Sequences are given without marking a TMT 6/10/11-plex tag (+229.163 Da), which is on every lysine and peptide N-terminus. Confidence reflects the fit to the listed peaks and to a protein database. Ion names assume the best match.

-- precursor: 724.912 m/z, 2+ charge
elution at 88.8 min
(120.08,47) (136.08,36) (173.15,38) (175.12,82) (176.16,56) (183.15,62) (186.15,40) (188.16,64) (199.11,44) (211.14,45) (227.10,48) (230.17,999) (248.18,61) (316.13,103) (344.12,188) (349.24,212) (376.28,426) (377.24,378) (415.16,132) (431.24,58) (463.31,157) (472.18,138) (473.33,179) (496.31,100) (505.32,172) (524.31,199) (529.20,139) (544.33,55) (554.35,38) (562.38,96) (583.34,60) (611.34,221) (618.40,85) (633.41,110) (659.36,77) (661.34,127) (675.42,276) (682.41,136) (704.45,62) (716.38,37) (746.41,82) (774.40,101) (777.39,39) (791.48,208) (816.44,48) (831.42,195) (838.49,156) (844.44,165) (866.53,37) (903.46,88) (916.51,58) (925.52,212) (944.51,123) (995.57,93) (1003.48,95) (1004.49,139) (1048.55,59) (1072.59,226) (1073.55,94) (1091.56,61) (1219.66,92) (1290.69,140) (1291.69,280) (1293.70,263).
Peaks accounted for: y1 +K 376.28 | y2 +E 505.32 | y3 +L 618.40 | y4 +G 675.42 | y5 +Y 838.49 | y6 +S 925.52 | y7 +F 1072.59 | b1 +F 377.24 | b2 +F 524.31 | b3 +S 611.34 | b4 +Y 774.40 | b5 +G 831.42 | b6 +L 944.51 | b7 +E 1073.55 | a1 349.24 | a2 496.31 | a3 583.34 | a4 746.41 | a6 916.51 | Imm-F 120.08 | Imm-Y 136.08 | intact tag 230.17
Shortlist: {"FFSYGLEK": "99%"}
Backbone bonds with an ion: 7 of 7 | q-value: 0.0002

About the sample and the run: Sample: Drosophila melanogaster. Peptides were generated by digestion with trypsin. Spectra were acquired by HCD fragmentation; the instrument was Orbitrap Fusion.